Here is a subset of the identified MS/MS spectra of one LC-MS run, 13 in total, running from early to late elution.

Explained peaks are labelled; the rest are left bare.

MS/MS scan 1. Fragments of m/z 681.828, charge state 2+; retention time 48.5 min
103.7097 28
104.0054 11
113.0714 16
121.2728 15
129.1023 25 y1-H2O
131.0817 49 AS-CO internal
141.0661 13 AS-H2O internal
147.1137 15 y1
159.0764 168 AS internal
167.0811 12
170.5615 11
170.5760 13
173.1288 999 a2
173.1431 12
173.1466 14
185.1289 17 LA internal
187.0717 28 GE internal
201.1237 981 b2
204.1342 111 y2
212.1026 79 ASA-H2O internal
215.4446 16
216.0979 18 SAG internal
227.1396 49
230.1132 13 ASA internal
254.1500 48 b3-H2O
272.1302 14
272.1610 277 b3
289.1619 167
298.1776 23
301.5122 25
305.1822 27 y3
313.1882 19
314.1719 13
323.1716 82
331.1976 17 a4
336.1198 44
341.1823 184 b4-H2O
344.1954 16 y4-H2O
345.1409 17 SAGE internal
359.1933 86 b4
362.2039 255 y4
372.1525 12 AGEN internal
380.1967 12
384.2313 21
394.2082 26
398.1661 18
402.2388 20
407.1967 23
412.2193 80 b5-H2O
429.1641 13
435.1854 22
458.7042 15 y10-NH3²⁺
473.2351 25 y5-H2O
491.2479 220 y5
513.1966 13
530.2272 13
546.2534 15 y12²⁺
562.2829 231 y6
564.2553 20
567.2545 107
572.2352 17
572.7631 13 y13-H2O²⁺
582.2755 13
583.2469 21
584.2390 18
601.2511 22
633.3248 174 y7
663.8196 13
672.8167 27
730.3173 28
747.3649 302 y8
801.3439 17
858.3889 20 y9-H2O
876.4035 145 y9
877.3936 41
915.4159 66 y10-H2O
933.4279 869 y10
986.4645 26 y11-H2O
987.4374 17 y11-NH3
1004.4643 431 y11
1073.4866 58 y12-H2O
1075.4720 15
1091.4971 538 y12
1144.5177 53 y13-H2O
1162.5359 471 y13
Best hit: SLASAGENAAEGTGK
Est. probability: 99%
Next best: none
Matched intensity: 87%

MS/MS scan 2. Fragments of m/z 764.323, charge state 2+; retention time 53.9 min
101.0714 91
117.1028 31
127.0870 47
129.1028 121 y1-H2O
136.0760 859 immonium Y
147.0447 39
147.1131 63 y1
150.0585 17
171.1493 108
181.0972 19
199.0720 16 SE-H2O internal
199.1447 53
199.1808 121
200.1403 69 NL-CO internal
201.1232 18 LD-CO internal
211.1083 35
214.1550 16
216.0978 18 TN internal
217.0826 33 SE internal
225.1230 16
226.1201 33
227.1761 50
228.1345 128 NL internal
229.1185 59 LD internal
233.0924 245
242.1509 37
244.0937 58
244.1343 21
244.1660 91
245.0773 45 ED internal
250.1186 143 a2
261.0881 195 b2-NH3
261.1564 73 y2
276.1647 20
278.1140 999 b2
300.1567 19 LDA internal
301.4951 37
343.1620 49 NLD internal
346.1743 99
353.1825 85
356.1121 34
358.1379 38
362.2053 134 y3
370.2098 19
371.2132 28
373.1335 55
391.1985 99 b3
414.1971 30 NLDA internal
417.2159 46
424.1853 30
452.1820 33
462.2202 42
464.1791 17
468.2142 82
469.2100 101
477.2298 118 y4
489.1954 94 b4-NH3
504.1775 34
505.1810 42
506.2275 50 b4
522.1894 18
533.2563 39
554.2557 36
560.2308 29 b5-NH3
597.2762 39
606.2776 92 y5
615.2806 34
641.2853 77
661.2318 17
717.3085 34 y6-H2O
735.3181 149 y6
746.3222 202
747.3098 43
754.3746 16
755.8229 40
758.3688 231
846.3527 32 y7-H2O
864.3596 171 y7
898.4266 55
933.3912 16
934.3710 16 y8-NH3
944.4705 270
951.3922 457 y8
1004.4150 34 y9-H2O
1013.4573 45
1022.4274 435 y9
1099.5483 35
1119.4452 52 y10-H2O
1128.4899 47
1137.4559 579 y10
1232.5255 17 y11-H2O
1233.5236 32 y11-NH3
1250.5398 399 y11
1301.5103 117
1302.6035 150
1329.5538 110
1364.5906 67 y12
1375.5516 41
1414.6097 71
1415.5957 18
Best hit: YNLDASEEEDTNK
Est. probability: 99%
Next best: none
Matched intensity: 62%
Probable co-eluting peptide: VVSNDDGSISYESR (2+), giving b2 199.1447, y4 554.2557, y6 754.3746, y8 898.4266, y9 1013.4573, y10 1128.4899, y12 1329.5538

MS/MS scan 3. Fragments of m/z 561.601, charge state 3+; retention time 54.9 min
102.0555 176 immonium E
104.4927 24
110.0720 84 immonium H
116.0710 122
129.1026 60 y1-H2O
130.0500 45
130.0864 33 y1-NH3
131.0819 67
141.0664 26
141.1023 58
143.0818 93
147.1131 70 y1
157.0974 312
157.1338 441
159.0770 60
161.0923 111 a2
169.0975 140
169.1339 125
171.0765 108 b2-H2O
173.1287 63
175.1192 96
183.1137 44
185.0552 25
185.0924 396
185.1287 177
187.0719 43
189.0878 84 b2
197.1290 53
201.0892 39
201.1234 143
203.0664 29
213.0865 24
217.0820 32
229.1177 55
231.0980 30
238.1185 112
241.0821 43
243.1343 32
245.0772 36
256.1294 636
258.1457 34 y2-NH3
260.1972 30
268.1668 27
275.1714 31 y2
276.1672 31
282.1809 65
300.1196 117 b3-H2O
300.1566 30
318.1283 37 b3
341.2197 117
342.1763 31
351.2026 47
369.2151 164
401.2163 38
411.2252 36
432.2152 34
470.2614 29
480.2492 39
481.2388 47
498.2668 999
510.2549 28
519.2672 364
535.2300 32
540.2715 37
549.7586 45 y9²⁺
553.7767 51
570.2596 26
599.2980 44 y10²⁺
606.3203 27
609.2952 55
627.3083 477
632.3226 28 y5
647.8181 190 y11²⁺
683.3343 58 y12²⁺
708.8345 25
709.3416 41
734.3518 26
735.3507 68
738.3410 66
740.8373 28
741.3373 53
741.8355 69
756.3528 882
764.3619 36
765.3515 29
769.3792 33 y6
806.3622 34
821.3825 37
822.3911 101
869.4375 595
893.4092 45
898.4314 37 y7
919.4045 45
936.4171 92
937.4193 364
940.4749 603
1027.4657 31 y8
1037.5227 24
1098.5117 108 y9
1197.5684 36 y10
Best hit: STEAPVAEEHLDEQK
Est. probability: 90%
Next best: none
Matched intensity: 14%

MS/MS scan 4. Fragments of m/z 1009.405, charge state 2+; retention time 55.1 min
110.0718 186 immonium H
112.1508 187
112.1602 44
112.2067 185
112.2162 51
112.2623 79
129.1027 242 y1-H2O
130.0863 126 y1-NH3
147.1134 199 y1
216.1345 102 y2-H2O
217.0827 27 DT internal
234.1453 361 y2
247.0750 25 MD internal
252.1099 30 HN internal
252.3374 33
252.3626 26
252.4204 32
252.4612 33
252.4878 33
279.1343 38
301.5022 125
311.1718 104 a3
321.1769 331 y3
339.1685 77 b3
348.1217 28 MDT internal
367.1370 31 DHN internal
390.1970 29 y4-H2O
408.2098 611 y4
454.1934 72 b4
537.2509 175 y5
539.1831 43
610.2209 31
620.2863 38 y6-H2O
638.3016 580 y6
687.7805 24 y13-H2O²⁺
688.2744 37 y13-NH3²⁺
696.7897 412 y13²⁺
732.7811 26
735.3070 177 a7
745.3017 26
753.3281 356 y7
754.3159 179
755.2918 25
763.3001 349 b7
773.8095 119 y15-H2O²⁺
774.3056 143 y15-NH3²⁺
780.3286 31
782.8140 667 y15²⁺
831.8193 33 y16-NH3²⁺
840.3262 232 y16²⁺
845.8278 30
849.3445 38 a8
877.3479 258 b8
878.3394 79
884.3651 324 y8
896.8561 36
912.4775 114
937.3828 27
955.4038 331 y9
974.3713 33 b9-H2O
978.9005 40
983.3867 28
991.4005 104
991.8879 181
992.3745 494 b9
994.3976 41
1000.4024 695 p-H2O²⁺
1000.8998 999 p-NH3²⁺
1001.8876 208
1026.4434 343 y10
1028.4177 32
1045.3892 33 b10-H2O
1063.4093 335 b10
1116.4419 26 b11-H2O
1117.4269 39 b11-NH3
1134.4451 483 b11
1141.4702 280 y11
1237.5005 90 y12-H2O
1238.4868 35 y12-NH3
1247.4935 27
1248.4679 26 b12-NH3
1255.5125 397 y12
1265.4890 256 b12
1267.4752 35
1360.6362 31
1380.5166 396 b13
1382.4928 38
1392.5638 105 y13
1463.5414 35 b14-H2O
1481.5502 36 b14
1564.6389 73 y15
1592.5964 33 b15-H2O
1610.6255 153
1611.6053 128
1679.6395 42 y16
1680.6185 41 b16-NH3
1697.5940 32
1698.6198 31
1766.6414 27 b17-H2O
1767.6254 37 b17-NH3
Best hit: (-17.03)-QNIDGDHNDAAMDTESSSK
Est. probability: 99%
Next best: none
Matched intensity: 82%

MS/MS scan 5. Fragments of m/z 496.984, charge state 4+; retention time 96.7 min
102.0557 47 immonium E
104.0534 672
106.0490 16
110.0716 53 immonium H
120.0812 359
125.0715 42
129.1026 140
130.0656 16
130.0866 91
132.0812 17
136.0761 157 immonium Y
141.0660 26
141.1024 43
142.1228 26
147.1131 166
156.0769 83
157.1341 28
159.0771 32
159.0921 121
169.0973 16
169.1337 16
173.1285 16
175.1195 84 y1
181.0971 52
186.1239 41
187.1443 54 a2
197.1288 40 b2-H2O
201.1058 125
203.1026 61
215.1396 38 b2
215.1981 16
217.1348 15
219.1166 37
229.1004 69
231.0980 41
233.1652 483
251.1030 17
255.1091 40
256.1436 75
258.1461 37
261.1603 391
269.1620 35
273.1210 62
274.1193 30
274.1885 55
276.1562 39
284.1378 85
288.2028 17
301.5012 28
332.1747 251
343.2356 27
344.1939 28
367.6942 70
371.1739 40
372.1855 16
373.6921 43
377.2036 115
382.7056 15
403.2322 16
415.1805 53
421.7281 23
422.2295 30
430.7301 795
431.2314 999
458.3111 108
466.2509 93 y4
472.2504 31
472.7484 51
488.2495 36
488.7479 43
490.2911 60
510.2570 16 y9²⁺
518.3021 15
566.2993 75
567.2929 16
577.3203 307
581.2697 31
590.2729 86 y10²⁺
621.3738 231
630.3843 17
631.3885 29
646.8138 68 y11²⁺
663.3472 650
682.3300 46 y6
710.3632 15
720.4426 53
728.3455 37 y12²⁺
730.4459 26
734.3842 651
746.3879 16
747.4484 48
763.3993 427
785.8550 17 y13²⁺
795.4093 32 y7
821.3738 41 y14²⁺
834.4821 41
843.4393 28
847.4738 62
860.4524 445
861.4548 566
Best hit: LTEADYLC(+57.02)SHLTDGPHR
Est. probability: 90%
Next best: none
Matched intensity: 8%
Probable co-eluting peptide: MPWSITEK (2+), giving y1 147.1131, b2 229.1004, y2 276.1562, y3 377.2036, b3 415.1805, y4 490.2911, y5 577.3203, y6 763.3993, y7 860.4524

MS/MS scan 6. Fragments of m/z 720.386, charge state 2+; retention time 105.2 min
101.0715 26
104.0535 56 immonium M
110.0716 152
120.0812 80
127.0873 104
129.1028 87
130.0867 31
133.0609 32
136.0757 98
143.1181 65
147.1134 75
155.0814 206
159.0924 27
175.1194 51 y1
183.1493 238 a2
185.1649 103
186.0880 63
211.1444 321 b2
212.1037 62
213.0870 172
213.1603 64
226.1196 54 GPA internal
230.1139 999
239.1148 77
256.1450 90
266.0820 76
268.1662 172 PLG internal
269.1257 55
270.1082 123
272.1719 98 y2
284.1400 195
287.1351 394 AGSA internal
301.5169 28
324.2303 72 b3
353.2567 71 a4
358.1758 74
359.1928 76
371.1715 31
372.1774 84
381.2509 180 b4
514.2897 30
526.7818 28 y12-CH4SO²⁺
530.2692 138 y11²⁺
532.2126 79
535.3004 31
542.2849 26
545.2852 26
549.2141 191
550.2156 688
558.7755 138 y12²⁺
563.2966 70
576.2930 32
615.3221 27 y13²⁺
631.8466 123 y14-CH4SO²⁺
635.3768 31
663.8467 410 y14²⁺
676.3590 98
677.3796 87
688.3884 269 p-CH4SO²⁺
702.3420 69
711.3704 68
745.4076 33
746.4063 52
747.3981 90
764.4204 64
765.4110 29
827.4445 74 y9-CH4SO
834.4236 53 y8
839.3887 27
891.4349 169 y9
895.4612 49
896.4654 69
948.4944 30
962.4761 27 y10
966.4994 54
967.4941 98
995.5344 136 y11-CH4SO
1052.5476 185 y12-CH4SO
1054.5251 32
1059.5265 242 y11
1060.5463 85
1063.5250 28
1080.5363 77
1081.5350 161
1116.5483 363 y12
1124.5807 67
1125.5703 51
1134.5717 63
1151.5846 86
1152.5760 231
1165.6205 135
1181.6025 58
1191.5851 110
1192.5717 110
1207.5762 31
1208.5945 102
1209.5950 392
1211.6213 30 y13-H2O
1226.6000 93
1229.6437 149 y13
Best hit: LPLGPAGSAGM(+15.99)SLPR
Est. probability: 99%
Next best: none
Matched intensity: 37%

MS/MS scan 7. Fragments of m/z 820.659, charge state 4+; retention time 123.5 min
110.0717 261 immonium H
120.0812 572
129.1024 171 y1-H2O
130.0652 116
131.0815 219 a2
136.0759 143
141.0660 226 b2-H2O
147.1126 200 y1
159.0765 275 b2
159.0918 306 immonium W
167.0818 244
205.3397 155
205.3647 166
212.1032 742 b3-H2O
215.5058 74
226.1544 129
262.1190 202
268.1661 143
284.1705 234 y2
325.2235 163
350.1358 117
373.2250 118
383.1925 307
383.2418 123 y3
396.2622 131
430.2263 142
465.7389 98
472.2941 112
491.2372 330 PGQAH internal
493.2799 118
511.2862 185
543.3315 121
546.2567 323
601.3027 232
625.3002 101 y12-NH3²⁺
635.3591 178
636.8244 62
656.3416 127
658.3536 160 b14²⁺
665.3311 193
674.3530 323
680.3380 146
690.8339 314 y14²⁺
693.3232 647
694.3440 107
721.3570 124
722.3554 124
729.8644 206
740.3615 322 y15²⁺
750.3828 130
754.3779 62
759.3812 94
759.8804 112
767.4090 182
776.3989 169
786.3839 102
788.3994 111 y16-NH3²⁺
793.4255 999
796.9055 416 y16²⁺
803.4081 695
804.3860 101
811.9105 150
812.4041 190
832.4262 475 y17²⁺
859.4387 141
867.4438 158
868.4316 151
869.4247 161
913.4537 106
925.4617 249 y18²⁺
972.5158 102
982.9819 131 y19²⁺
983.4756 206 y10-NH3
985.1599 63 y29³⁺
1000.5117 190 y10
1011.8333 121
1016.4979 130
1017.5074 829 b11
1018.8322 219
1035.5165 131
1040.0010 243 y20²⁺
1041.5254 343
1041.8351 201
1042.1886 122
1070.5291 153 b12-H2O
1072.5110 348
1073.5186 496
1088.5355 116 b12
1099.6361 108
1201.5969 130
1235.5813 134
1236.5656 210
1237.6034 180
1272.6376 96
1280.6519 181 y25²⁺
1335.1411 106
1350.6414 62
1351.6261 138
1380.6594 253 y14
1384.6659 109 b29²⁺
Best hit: ASAPGQAHPSLAINDWALVGGHESGTTAAEVHK
Est. probability: 99%
Next best: none
Matched intensity: 36%

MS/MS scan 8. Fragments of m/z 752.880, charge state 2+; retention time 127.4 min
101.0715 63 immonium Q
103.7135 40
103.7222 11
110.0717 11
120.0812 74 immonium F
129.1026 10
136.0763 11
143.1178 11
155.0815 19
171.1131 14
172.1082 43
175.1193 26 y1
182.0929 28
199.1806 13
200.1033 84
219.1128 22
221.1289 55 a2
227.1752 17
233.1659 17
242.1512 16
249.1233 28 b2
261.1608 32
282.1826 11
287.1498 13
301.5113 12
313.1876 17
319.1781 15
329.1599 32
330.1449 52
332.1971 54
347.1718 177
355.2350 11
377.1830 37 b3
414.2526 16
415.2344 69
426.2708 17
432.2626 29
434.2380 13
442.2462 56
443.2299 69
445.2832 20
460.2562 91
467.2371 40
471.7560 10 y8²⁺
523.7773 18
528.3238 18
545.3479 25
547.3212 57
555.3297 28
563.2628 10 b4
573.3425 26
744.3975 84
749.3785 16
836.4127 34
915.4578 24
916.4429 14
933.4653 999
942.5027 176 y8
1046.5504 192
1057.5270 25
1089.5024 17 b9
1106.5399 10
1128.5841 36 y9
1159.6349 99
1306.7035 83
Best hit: TFQWPNSVEIQR
Est. probability: 90%
Next best: none
Matched intensity: 15%

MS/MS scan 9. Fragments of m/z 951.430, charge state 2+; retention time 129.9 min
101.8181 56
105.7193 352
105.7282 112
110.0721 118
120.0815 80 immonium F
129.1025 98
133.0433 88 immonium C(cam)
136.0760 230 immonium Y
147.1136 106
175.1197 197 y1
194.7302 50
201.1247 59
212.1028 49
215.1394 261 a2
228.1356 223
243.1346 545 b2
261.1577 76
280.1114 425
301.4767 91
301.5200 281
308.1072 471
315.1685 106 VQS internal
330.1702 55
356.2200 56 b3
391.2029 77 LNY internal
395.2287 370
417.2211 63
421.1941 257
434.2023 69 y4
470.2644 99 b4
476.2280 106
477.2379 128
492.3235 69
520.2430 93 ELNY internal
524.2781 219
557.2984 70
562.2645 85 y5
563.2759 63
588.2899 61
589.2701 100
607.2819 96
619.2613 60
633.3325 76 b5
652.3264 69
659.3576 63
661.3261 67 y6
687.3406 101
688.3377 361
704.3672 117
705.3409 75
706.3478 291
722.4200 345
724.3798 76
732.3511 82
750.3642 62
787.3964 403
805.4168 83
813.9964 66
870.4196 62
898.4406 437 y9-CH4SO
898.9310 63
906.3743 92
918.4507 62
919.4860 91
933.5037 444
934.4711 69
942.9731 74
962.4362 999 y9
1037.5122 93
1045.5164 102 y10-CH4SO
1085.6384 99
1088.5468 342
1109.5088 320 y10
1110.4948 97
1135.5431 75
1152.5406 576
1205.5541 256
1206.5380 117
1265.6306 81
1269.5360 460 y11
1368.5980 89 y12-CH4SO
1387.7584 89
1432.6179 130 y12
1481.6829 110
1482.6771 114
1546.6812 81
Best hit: LELNYC(+57.02)FPM(+15.99)GVQSGDR
Est. probability: 99%
Next best: none
Matched intensity: 33%

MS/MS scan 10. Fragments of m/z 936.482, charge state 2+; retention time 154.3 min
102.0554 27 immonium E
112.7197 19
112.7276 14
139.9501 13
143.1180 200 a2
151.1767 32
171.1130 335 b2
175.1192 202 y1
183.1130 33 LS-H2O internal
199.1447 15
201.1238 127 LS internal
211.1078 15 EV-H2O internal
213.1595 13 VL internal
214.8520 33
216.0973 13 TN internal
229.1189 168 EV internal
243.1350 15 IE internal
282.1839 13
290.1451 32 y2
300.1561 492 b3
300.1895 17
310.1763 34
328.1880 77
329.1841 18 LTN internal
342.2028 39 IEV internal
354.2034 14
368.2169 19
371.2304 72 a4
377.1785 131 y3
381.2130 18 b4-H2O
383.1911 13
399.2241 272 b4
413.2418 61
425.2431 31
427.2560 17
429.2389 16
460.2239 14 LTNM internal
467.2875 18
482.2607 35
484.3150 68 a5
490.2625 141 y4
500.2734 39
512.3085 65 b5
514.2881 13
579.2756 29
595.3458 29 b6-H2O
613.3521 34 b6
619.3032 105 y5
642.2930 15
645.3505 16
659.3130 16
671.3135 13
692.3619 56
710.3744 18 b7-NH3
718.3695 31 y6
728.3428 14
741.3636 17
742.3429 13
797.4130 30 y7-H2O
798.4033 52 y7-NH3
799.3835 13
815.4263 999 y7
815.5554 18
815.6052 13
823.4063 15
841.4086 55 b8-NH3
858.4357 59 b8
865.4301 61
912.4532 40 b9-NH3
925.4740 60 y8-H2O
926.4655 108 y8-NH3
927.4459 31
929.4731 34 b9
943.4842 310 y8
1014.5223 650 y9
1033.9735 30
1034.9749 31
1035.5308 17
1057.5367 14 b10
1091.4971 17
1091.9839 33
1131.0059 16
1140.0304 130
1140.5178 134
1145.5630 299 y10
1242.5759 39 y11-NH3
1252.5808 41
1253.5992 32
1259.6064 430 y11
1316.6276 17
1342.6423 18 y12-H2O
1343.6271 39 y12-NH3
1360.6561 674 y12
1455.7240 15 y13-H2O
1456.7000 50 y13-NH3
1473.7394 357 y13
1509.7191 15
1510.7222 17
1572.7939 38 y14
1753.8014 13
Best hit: GIEVLTNMAQPVELSDR
Est. probability: 99%
Next best: none
Matched intensity: 83%

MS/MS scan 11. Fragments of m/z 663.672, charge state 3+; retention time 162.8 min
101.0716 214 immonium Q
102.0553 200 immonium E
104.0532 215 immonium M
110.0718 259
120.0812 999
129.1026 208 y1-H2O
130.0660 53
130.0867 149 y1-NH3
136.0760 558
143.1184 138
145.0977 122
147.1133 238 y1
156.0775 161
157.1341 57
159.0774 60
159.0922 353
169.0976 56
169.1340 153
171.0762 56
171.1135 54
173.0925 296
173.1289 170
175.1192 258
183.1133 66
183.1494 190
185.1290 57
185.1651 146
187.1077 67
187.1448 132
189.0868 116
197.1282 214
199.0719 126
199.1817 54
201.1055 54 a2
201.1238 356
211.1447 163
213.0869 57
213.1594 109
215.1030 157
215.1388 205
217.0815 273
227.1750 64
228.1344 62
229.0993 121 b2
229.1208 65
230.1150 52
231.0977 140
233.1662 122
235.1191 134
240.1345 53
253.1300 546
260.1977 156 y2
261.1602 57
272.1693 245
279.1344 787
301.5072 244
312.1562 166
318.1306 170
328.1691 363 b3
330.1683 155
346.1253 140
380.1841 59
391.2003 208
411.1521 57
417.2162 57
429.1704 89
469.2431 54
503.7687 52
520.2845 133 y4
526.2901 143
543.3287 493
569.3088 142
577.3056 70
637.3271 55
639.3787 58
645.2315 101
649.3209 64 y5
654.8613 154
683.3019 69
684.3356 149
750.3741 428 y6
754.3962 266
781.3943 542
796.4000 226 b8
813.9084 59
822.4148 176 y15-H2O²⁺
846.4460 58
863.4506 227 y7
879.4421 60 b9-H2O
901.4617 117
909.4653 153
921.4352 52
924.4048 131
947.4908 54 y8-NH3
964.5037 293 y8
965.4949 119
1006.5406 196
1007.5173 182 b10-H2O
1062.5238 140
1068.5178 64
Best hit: MPVPSLGNTQTLTEMELK
Est. probability: 99%
Next best: none
Matched intensity: 22%

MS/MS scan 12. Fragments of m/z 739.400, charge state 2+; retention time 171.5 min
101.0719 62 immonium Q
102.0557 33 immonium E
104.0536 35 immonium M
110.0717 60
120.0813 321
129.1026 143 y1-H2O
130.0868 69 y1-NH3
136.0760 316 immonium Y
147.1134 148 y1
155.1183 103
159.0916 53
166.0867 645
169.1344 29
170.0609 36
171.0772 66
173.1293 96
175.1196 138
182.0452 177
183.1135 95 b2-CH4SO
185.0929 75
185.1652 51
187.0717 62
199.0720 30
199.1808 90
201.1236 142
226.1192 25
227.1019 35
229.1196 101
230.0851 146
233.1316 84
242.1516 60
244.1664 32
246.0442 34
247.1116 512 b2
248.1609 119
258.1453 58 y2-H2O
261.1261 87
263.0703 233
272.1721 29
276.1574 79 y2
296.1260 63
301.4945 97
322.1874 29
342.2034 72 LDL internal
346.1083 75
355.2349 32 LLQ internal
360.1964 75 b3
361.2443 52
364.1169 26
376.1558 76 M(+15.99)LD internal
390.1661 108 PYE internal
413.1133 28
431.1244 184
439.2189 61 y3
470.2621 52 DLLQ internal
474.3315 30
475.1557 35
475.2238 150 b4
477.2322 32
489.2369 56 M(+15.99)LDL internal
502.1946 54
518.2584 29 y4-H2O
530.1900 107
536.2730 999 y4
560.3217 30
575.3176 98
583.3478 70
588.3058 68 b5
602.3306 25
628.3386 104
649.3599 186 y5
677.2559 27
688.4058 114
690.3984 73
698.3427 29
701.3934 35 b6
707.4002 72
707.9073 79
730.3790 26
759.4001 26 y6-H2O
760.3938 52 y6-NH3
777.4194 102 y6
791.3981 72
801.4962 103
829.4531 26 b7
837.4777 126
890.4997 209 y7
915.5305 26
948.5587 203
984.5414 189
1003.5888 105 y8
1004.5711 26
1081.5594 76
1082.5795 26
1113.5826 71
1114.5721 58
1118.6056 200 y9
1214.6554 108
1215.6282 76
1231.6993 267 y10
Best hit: VM(+15.99)LDLLQIPYEK
Est. probability: 99%
Next best: none
Matched intensity: 44%

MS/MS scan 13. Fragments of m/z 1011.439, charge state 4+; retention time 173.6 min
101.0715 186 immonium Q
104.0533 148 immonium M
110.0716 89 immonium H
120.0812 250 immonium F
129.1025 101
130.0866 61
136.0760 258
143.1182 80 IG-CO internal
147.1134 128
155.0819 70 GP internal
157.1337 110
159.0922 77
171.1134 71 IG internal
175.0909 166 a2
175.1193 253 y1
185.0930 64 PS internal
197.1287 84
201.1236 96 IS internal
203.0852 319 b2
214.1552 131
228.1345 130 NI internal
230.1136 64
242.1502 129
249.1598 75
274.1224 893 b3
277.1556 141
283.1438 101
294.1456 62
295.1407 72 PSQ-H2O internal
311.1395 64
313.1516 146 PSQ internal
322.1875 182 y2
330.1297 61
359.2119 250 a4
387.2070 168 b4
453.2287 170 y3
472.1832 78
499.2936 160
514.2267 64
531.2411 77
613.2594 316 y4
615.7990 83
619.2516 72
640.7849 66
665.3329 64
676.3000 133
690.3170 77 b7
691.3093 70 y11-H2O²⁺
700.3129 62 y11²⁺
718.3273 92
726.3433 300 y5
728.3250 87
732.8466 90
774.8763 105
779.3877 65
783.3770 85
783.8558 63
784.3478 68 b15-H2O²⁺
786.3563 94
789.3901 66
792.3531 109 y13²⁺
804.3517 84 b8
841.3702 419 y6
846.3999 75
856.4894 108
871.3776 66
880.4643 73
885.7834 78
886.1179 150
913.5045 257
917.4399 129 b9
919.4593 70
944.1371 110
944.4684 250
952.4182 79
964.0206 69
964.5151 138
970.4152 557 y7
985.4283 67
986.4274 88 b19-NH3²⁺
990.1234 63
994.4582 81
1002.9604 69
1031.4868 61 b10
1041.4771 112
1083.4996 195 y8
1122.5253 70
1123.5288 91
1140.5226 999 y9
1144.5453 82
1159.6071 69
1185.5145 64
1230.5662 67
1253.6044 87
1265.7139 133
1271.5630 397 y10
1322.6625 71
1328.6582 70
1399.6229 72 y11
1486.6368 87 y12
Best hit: MAAISESNINLC(+57.02)GSHC(+57.02)GVSIGEDGPSQMGLEDLC(+57.02)MFR
Est. probability: 90%
Next best: none
Matched intensity: 57%

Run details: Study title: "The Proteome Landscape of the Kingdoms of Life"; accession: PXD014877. Sample details: organism: Gallus gallus; fraction: high-pH fraction 7. Digestion of the proteins employed trypsin. Which instrument and fragmentation? Q Exactive and HCD.